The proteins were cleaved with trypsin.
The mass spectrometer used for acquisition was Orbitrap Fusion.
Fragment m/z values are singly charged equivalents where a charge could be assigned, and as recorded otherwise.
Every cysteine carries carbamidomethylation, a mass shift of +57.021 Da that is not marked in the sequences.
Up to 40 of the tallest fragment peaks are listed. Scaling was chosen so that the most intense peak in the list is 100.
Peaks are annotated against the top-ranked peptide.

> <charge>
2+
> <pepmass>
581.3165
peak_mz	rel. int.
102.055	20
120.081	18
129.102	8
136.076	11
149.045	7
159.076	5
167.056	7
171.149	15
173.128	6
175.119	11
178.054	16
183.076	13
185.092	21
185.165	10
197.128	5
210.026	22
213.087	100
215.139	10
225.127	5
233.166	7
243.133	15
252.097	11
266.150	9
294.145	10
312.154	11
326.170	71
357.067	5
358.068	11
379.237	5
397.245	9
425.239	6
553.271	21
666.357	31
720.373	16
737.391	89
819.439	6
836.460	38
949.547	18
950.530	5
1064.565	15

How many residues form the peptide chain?
Residue count: 11.

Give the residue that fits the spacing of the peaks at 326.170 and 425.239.
With a residue mass of 99.068, valine (V) matches the gap of 99.069.

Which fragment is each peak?
b(2) = 213.087, y(7) = 737.391, b(3) = 326.170, y(8) = 836.460, y(6) = 666.357, a(2) = 185.092, y(5) = 553.271, y(9) = 949.547, y(7)-NH3 = 720.373, y(10) = 1064.565, imm Y = 136.076, y(1) = 175.119, internal LT = 215.139, a(4) = 397.245, y(8)-NH3 = 819.439, b(4) = 425.239, internal LT-H2O = 197.128, internal TG = 159.076

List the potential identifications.
PDLVALTGGYR
How sure: high

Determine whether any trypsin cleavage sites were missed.
No, none.